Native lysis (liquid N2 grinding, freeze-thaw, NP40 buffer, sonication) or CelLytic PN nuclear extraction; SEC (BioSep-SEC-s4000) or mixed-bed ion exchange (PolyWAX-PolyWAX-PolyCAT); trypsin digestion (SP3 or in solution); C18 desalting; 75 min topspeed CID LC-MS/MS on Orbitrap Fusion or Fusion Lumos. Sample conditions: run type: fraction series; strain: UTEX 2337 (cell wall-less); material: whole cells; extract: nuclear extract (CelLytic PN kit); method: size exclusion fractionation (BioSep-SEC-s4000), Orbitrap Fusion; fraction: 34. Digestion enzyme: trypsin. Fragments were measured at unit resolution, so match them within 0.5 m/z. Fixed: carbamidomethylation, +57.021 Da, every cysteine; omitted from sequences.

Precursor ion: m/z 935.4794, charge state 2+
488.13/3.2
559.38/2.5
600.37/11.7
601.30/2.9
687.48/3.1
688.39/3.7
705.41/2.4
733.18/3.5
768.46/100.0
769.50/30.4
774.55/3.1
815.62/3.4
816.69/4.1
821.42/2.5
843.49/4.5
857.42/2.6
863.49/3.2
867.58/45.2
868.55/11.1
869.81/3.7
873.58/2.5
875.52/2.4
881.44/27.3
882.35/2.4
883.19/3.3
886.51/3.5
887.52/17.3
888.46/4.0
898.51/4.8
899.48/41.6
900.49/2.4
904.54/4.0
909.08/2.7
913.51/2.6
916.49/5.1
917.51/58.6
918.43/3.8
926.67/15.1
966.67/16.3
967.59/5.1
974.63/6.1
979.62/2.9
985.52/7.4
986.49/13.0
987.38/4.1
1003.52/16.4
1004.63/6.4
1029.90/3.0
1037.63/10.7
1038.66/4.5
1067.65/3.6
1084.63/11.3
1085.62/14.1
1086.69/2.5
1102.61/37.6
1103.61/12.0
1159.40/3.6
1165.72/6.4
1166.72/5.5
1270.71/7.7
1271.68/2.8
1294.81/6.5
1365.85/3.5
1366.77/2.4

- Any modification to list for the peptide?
  No reportable modification.

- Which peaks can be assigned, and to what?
  y(5)+ at 600.37, y(7)+ +PA at 768.46, y(8)+ +V at 867.58, y(9)+ +V at 966.67, y(10)+ +A at 1037.63, y(11)+ +Q at 1165.72, y(12)+ +E at 1294.81, y(13)+ +A at 1365.85, b(7)+ at 705.41, b(9)+ +QA at 904.54, b(10)+ +V at 1003.52, b(11)+ +V at 1102.61, b(13)+ +PA at 1270.71, b(6)-NH3+ at 559.38, b(7)-H2O+ at 687.48, b(7)-NH3+ at 688.39, b(9)-H2O+ at 886.51, b(9)-NH3+ at 887.52, b(10)-H2O+ at 985.52, b(10)-NH3+ at 986.49, b(11)-H2O+ at 1084.63, b(11)-NH3+ at 1085.62, parent-H2O++ at 926.67, y(5)+ iso1 at 601.30, y(7)+ iso1 at 769.50, y(8)+ iso1 at 868.55, b(9)-NH3+ iso1 at 888.46, y(9)+ iso1 at 967.59, b(10)-NH3+ iso1 at 987.38, b(10)+ iso1 at 1004.63, y(10)+ iso1 at 1038.66, b(11)-NH3+ iso1 at 1086.69, b(11)+ iso1 at 1103.61, y(11)+ iso1 at 1166.72, b(13)+ iso1 at 1271.68, y(13)+ iso1 at 1366.77

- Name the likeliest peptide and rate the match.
  QTGAFAEQAVVPAPAAWR [near certain]